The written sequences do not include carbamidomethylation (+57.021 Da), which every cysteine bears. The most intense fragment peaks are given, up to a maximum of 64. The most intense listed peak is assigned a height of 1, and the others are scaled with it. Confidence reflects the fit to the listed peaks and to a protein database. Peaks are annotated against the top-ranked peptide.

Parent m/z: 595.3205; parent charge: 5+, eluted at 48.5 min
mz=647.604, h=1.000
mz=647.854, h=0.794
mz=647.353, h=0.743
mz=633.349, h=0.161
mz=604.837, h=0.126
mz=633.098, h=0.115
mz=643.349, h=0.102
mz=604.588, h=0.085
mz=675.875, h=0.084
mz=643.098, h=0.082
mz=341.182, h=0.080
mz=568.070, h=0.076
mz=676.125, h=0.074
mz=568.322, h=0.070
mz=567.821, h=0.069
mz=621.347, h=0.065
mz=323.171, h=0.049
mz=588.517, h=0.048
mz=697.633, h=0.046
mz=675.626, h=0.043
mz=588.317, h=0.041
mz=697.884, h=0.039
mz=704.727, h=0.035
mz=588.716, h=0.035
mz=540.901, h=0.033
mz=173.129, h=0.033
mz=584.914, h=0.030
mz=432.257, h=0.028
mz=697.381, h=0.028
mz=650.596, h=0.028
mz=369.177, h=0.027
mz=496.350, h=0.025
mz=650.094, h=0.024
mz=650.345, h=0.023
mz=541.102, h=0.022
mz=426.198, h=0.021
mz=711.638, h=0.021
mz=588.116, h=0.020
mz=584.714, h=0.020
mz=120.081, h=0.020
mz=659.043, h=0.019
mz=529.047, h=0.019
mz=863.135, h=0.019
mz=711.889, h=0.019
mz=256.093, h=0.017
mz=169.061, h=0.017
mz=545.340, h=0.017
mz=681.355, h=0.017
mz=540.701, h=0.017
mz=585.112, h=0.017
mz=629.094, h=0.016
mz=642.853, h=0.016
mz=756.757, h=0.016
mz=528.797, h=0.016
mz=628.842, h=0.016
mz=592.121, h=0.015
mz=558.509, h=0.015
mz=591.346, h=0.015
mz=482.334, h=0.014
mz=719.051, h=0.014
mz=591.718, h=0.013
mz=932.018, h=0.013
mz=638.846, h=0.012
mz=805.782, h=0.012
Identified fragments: {"432.257": "y4", "545.340": "y5", "591.346": "y11 2+", "621.347": "y17 3+", "659.043": "y18 3+", "704.727": "y19 3+", "756.757": "y21 3+", "805.782": "y22 3+", "540.701": "y25 5+", "169.061": "b2-H2O", "256.093": "b3-H2O", "369.177": "b4-H2O", "426.198": "b5-H2O", "591.718": "precursor-H2O 5+", "120.081": "F immonium", "540.901": "y25 5+ isotope", "541.102": "y25 5+ 2nd isotope"}
Ranking:
#1 EGSLGNFGVHLPNLDQLKLNGSHLGSLR	90%
Modifications: none; Molecular formula: C130H210N40O40; Theoretical neutral mass: 2971.5628 Da; Error: +1.1 ppm; Bonds covered: 9 of 27; Residues whose order the peaks leave open: E1-S3, L4-N6, G8-V9, P12-L17, K18-H23, G25-R28

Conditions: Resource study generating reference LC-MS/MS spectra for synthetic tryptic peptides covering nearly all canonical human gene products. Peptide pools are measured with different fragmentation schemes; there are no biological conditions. Sample details: run type: standard. Frag. method: HCD. Sample: chemically synthesised peptides.